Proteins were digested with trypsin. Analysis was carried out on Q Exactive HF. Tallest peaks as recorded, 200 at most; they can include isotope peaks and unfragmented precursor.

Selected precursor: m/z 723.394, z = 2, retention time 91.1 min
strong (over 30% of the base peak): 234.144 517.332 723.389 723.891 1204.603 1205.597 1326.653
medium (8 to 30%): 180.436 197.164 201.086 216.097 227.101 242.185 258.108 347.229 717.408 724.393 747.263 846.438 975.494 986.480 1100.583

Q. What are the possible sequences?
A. KITQEEAEGLLSK (confidence 99%)

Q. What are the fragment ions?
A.
234.14 y2
723.39 precursor++
1204.60 y11
723.89 precursor++ isotope
1205.60 y11 isotope
517.33 y5
347.23 y3
724.39 precursor++ 2nd isotope
242.19 b2
975.49 y9
986.48 b9
717.41 y7
201.09 internal EA
258.11 internal QE

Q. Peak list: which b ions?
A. b2 and b9.